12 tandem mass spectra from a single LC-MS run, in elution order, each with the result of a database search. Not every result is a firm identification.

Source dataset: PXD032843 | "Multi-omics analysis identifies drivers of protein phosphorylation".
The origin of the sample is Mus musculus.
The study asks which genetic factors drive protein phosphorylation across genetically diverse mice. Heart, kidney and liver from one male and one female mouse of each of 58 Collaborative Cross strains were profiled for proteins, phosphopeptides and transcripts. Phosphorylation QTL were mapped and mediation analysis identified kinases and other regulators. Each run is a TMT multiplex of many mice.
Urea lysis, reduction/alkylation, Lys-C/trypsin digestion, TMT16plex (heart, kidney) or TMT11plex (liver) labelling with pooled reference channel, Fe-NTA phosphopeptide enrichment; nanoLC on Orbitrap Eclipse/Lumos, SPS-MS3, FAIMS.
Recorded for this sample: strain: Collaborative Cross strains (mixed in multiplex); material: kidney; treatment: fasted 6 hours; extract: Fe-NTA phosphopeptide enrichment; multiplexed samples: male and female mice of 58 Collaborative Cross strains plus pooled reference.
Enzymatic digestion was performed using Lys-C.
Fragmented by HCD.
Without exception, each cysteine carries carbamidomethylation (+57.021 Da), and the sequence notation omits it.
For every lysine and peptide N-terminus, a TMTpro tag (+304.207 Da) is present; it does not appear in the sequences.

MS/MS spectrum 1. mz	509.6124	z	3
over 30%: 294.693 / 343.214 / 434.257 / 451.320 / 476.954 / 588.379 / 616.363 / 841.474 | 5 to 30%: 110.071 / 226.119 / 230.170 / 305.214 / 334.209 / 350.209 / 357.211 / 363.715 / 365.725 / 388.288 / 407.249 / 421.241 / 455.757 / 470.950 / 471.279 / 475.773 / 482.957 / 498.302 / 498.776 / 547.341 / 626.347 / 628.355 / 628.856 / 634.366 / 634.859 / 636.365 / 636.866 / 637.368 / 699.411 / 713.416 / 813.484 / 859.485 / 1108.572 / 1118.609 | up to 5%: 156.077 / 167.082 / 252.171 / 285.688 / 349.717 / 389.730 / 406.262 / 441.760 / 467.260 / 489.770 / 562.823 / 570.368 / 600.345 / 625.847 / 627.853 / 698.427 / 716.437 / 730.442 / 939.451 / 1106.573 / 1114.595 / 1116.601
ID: ELS[Phospho]PQHK
Match probability: 0.90
Matched intensity: 56%
Order not fixed by the main ion series: none
Fragment annotation: 451.320 is y1 +K, 588.379 is y2 +H, 294.693 is y2^2, 716.437 is y3 +Q, 813.484 is y4 +P, 407.249 is y4^2, 434.257 is b1 +E, 547.341 is b2 +L, 939.451 is b5 +S[Phospho]PQ, 570.368 is y2-H2O, 698.427 is y3-H2O, 699.411 is y3-NH3, 350.209 is y3-NH3^2, 441.760 is y5-H3PO4^2, 498.302 is y6-H3PO4^2, 616.363 is b3-H3PO4, 713.416 is b4-H3PO4, 841.474 is b5-H3PO4, 489.770 is b6-H3PO4^2, 406.262 is a1, 476.954 is parent-H3PO4^3, 226.119 is int PQ, 110.071 is H immonium, 305.214 is tag ion

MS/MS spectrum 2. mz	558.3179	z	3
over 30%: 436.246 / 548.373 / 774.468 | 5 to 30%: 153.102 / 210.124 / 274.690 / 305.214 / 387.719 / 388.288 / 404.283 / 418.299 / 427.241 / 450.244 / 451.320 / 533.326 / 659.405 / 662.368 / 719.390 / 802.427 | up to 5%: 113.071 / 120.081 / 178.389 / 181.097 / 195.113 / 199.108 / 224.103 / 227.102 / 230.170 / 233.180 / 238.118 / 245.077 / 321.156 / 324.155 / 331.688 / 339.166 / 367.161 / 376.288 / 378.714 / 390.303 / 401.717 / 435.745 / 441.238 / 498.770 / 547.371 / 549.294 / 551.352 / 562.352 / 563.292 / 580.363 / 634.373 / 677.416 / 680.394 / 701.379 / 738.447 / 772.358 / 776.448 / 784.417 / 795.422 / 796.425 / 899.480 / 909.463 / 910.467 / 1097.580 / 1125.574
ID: unassigned

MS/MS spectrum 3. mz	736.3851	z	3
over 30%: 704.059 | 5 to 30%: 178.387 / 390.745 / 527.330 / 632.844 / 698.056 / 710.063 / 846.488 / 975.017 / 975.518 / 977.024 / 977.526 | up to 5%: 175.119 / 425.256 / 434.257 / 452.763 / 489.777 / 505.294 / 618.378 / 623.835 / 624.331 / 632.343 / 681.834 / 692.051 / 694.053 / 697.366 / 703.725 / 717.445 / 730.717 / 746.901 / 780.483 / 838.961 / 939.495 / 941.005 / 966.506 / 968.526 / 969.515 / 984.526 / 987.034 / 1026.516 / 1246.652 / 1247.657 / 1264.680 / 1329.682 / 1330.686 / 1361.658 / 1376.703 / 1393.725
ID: unassigned

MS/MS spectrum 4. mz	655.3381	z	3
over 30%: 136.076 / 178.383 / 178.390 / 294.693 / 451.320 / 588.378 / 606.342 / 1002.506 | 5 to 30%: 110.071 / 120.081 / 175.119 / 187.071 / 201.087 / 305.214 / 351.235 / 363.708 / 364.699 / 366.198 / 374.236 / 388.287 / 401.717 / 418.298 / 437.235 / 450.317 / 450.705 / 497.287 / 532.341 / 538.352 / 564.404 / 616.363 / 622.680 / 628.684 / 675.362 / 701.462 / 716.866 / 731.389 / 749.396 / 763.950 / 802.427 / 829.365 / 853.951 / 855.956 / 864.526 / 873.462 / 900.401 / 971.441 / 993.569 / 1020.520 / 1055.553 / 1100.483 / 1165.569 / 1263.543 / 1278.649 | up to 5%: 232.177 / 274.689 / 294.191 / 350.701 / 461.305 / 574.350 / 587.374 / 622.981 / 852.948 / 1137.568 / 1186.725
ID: S[Phospho]LEDAAEYIHK
Match probability: 0.95
Matched intensity: 59%
Protein: Ankycorbin (Rai14, Q9EP71)
Species: Mus musculus
Order not fixed by the main ion series: S1-D4
Fragment annotation: 451.320 is y1 +K, 588.378 is y2 +H, 294.693 is y2^2, 701.462 is y3 +I, 351.235 is y3^2, 864.526 is y4 +Y, 993.569 is y5 +E, 497.287 is y5^2, 829.365 is b4, 900.401 is b5 +A, 971.441 is b6 +A, 1100.483 is b7 +E, 1263.543 is b8 +Y, 616.363 is b3-H3PO4, 731.389 is b4-H3PO4, 802.427 is b5-H3PO4, 873.462 is b6-H3PO4, 1002.506 is b7-H3PO4, 1165.569 is b8-H3PO4, 1278.649 is b9-H3PO4, 622.680 is parent-H3PO4^3, 187.071 is int DA, 201.087 is int AE, 110.071 is H immonium, 136.076 is Y immonium, 305.214 is tag ion

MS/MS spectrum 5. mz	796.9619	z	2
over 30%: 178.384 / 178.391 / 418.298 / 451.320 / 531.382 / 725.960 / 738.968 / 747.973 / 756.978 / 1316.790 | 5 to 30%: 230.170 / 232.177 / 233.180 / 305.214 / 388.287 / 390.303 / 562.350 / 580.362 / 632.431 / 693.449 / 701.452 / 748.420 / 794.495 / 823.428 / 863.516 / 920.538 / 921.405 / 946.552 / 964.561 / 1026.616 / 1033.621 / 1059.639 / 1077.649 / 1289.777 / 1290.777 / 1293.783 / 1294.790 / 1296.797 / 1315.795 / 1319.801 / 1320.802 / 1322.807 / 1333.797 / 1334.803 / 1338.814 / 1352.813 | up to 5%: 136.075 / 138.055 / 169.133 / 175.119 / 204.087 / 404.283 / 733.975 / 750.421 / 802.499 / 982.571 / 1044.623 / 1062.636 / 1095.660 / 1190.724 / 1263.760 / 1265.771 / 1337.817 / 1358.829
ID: IITS[Phospho]TLEK
Match probability: 0.95
Matched intensity: 37%
Protein: Peroxisomal bifunctional enzyme (Ehhadh, Q9DBM2)
Species: Mus musculus
Order not fixed by the main ion series: none
Fragment annotation: 451.320 is y1 +K, 580.362 is y2 +E, 693.449 is y3 +L, 794.495 is y4 +T, 418.298 is b1 +I, 531.382 is b2 +I, 632.431 is b3 +T, 562.350 is y2-H2O, 863.516 is y5-H3PO4, 964.561 is y6-H3PO4, 1077.649 is y7-H3PO4, 701.452 is b4-H3PO4, 802.499 is b5-H3PO4, 1044.623 is b7-H3PO4, 390.303 is a1, 747.973 is parent-H3PO4^2, 305.214 is tag ion

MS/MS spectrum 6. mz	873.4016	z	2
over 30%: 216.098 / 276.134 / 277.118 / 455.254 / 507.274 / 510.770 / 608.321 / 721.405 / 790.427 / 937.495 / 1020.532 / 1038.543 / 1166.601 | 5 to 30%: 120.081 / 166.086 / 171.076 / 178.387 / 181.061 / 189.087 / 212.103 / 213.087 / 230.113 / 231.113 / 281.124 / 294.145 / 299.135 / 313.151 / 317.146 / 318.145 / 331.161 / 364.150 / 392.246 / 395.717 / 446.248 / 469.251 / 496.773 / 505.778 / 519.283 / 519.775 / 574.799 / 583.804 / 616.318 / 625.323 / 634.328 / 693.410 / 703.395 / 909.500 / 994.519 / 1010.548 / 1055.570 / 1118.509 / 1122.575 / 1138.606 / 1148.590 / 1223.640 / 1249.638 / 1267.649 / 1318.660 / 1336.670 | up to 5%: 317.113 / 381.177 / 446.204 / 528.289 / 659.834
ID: SDTIS[Phospho]FTQTSQF
Match probability: 0.99
Matched intensity: 47%
Protein: Excitatory amino acid transporter 3 (Slc1a1, P51906)
Species: Mus musculus
Order not fixed by the main ion series: S5-T9
Fragment annotation: 166.086 is y1 +F, 294.145 is y2 +Q, 381.177 is y3 +S, 392.246 is b1 +S, 507.274 is b2 +D, 608.321 is b3 +T, 721.405 is b4 +I, 276.134 is y2-H2O, 277.118 is y2-NH3, 364.150 is y3-NH3, 703.395 is b4-H2O, 790.427 is b5-H3PO4, 937.495 is b6-H3PO4, 1038.543 is b7-H3PO4, 1118.509 is b7-H2O, 1166.601 is b8-H3PO4, 1267.649 is b9-H3PO4, 693.410 is a4, 299.135 is int QTS-H2O, 313.151 is int TQT-H2O, 317.146 is int QTS, 331.161 is int TQT, 120.081 is F immonium

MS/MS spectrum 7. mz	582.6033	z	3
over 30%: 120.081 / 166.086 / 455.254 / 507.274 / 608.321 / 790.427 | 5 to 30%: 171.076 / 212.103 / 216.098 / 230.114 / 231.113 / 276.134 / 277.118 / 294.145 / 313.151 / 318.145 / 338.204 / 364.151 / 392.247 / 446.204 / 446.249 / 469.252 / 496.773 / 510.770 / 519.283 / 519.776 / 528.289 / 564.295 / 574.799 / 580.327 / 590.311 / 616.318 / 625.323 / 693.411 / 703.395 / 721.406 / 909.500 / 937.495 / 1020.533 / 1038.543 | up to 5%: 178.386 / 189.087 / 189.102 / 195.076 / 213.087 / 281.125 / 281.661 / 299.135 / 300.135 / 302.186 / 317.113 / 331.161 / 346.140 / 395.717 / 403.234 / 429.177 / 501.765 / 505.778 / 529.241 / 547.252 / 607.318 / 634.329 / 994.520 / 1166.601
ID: SDTIS[Phospho]FTQTSQF
Match probability: 0.99
Matched intensity: 57%
Protein: Excitatory amino acid transporter 3 (Slc1a1, P51906)
Species: Mus musculus
Order not fixed by the main ion series: S5-S10
Fragment annotation: 166.086 is y1 +F, 294.145 is y2 +Q, 392.247 is b1 +S, 507.274 is b2 +D, 608.321 is b3 +T, 721.406 is b4 +I, 276.134 is y2-H2O, 277.118 is y2-NH3, 364.151 is y3-NH3, 590.311 is b3-H2O, 703.395 is b4-H2O, 790.427 is b5-H3PO4, 937.495 is b6-H3PO4, 1038.543 is b7-H3PO4, 1166.601 is b8-H3PO4, 580.327 is a3, 693.411 is a4, 171.076 is int TS-H2O, 189.087 is int TS, 212.103 is int TQ-H2O, 216.098 is int SQ, 230.114 is int TQ, 313.151 is int TQT-H2O, 331.161 is int TQT, 120.081 is F immonium

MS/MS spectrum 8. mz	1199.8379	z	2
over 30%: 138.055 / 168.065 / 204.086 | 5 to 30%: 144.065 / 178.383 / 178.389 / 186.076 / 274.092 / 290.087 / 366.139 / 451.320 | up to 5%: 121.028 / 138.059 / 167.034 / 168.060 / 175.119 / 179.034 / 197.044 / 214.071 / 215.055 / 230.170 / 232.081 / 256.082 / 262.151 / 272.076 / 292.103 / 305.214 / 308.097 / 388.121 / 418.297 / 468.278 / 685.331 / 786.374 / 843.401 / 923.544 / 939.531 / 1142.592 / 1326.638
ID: none found

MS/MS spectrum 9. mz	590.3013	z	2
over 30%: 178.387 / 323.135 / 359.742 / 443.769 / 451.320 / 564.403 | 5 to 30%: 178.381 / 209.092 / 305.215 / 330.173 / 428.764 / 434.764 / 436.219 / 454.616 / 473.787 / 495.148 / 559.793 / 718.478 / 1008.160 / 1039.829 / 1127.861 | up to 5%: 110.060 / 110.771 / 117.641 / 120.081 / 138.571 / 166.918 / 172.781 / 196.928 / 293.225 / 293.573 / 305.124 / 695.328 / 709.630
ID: not identified

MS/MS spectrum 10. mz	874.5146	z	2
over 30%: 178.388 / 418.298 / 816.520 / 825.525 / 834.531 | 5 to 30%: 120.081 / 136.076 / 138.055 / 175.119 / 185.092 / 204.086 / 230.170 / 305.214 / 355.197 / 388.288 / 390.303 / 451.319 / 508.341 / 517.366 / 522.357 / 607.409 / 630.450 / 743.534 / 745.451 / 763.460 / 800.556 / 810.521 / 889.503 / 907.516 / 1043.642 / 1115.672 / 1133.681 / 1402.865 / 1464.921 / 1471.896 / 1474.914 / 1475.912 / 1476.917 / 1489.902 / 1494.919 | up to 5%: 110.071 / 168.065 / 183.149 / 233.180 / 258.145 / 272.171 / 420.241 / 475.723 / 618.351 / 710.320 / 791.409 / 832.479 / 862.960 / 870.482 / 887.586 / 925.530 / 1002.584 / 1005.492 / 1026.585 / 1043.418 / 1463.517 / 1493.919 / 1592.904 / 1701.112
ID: LVLLGSSS[Phospho]VGK
Match probability: 0.60
Competing matches: LVLLGSS[Phospho]SVGK (confidence 0.40)
The fragments leave the site open.
Protein: Ras-related protein Rab-17 (Rab17, P35292)
Species: Mus musculus
Fragment annotation (first sequence): 451.319 is y1 +K, 508.341 is y2 +G, 607.409 is y3 +V, 1005.492 is y7, 418.298 is b1 +L, 517.366 is b2 +V, 630.450 is b3 +L, 743.534 is b4 +L, 800.556 is b5 +G, 887.586 is b6 +S, 763.460 is y5-H3PO4, 907.516 is y7-H3PO4, 1133.681 is y9-H3PO4, 1043.642 is b8-H3PO4, 390.303 is a1, 825.525 is parent-H3PO4^2, 258.145 is int LGS, 305.214 is tag ion

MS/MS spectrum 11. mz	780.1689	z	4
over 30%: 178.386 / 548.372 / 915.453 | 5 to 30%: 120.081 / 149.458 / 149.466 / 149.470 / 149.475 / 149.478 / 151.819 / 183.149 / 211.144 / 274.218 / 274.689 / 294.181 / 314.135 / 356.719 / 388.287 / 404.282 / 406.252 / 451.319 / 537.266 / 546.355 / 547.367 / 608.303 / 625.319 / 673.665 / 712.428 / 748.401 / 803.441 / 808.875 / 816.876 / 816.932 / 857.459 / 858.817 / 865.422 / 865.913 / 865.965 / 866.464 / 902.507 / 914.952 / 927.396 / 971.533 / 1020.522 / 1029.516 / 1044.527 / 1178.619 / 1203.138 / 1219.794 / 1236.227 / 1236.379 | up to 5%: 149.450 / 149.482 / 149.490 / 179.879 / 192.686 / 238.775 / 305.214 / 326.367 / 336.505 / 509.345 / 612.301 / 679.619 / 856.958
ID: VAAPCVPPSS[Phospho]HELVPITTETVPK
Match probability: 0.45
Competing matches: VAAPCVPPS[Phospho]SHELVPITTETVPK (confidence 0.40)
The fragments leave the site open.
Protein: Tensin-1 (Tns1, E9Q0S6)
Species: Mus musculus
Fragment annotation (first sequence): 451.319 is y1 +K, 548.372 is y2 +P, 274.689 is y2^2, 404.282 is b1 +V, 546.355 is b3 +AA, 803.441 is b5 +PC, 902.507 is b6 +V, 808.875 is b12^2, 865.422 is b13^2 +L, 914.952 is b14^2 +V, 865.965 is b14-H3PO4^2, 294.181 is int VPP, 305.214 is tag ion, 547.367 is b3+i, 865.913 is b13^2+i, 915.453 is b14^2+i

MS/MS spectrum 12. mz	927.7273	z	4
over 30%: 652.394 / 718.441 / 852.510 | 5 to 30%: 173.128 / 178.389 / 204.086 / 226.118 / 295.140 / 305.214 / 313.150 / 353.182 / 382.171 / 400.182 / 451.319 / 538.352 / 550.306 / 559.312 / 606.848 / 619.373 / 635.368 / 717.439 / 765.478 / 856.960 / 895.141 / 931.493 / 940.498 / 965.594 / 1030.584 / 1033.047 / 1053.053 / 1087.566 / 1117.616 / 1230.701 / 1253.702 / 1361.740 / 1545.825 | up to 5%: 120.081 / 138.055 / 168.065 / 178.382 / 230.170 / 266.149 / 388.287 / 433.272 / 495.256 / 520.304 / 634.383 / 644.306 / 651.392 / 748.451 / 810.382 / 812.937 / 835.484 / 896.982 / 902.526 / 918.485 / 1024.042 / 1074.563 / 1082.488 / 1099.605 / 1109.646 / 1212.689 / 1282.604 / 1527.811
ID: QSVVPSQSLMTT[Phospho]PPASPQSFGSGSLSINSK
Match probability: 0.80
Competing matches: QSVVPSQSLMTTPPAS[Phospho]PQSFGSGSLSINSK (confidence 0.10); QSVVPSQSLMT[Phospho]TPPASPQSFGSGSLSINSK (confidence 0.05)
The fragments leave the site open.
Protein: Protein 4.1 (Epb41, A0A068WAQ5)
Species: Mus musculus
Fragment annotation (first sequence): 451.319 is y1 +K, 538.352 is y2 +S, 652.394 is y3 +N, 765.478 is y4 +I, 852.510 is y5 +S, 965.594 is y6 +L, 1109.646 is y8 +GS, 1253.702 is y10 +GS, 856.960 is y14^2, 1033.047 is y18^2, 433.272 is b1 +Q, 520.304 is b2 +S, 619.373 is b3 +V, 718.441 is b4 +V, 902.526 is b6 +PS, 1030.584 is b7 +Q, 1117.616 is b8 +S, 1230.701 is b9 +L, 1361.740 is b10 +M, 634.383 is y3-H2O, 635.368 is y3-NH3, 748.451 is y4-NH3, 835.484 is y5-NH3, 1024.042 is y18-H2O^2, 1074.563 is y19-H3PO4^2, 1099.605 is b8-H2O, 1212.689 is b9-H2O, 1545.825 is b12-H3PO4, 226.118 is int PQ, 266.149 is int PPA, 295.140 is int PSQ-H2O, 313.150 is int PSQ, 353.182 is int PPAS, 400.182 is int PSQS, 644.306 is int PSQSLM, 120.081 is F immonium, 305.214 is tag ion